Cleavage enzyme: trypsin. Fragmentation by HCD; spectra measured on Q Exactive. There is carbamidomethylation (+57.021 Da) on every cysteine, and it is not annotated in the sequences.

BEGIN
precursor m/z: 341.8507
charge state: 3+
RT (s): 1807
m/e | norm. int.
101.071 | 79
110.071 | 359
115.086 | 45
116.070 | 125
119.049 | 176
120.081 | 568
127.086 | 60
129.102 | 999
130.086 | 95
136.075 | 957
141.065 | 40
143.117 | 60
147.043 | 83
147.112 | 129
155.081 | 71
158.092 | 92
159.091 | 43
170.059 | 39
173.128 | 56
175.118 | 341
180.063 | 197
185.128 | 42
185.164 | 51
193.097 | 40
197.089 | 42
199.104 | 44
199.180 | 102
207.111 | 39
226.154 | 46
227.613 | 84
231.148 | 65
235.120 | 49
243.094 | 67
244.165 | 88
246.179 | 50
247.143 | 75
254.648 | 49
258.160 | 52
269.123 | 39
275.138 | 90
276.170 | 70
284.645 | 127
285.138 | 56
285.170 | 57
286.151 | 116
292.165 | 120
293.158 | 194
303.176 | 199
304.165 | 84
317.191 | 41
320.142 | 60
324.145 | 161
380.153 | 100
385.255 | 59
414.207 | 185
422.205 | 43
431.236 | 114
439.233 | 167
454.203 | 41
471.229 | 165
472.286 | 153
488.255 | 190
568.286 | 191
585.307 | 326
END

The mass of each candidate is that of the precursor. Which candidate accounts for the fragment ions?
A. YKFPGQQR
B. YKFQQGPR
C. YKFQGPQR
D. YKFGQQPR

Candidate A: YKFPGQQR.

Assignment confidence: confident
Annotated peaks: 175.118 is y1 +R, 303.176 is y2 +Q, 431.236 is y3 +Q, 488.255 is y4 +G, 585.307 is y5 +P, 293.158 is y5^2+, 292.165 is b2 +YK, 439.233 is b3 +F, 158.092 is y1-17, 286.151 is y2-17, 414.207 is y3-17, 471.229 is y4-17, 568.286 is y5-17, 284.645 is y5-17^2+, 275.138 is b2-17, 422.205 is b3-17, 127.086 is internal PG-28, 155.081 is internal PG, 276.170 is internal KF, 101.071 is imm(Q), 120.081 is imm(F), 136.075 is imm(Y)